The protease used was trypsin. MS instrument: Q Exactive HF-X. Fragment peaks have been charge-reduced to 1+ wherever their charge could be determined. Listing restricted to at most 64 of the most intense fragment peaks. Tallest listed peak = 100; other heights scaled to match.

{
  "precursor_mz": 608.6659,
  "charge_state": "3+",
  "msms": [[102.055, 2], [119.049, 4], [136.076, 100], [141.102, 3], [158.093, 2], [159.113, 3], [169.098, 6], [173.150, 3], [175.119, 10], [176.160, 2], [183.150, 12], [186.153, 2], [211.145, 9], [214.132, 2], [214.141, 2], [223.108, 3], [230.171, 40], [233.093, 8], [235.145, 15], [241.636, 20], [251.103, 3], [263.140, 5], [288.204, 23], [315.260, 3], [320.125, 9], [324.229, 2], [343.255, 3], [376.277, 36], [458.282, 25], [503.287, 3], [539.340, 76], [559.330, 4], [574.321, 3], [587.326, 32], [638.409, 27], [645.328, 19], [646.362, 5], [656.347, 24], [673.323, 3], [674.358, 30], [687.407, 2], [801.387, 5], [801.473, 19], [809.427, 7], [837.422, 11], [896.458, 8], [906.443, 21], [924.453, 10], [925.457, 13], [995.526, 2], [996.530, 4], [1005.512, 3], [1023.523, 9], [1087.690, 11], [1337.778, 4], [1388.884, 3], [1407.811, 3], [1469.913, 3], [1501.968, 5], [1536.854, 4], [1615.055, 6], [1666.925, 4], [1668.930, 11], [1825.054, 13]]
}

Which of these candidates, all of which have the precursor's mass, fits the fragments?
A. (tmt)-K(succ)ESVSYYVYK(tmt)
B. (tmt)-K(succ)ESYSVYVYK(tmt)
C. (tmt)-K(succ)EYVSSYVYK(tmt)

B

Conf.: probable
Peak assignments: y1 at 376.277 | y2 at 539.340 | y3 at 638.409 | y4 at 801.473 | b1 at 458.282 | b2 at 587.326 | b3 at 674.358 | b4 at 837.422 | b5 at 924.453 | b6 at 1023.523 | b3-H2O at 656.347 | b5-H2O at 906.443 | b6-H2O at 1005.512 | a2 at 559.330 | a3 at 646.362 | a4 at 809.427 | a5 at 896.458 | a6 at 995.526 | int(SY-CO) at 223.108 | int(SY-H2O) at 233.093 | int(VY-CO) at 235.145 | int(SY) at 251.103 | int(VY) at 263.140 | imm. E at 102.055 | imm. Y at 136.076 | intact tag at 230.171